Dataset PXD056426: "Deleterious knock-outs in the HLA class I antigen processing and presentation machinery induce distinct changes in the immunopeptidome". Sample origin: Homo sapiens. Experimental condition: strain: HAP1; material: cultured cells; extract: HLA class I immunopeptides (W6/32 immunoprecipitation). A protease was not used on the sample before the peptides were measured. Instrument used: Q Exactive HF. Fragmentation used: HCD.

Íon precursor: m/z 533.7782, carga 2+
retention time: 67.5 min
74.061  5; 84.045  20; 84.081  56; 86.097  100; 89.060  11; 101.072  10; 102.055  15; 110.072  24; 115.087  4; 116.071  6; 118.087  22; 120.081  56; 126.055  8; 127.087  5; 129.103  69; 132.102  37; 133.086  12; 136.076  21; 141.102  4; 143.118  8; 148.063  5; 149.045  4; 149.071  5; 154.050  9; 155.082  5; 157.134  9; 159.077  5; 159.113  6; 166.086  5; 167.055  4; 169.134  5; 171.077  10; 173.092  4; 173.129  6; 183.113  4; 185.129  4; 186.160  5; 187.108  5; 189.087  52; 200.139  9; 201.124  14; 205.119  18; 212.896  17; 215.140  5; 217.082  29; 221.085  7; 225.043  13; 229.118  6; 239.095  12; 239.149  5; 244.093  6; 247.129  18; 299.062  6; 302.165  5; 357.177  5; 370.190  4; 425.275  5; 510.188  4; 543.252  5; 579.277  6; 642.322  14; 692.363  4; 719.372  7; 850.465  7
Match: SEAKYLQDL, 99%
Elemental formula: C47H75N11O17
Theoretical neutral mass: 1065.5342 Da
Error: +7.1 ppm
Explained intensity: 44%
Cleavages seen: 5 of 8
Organism: Homo sapiens
Residues whose order the peaks leave open: S1-E2, A3-Y5
Fragment matches: y1 at 132.10, y2 at 247.13, y7 at 850.47, b2 at 217.08, b5 at 579.28, b6 at 692.36, y2-H2O at 229.12, y3-H2O at 357.18, a2 at 189.09, imm(E-H2O) at 84.05, imm(K-NH3) at 84.08, imm(L/I) at 86.10, imm(Q) at 101.07, imm(E) at 102.06, imm(Y) at 136.08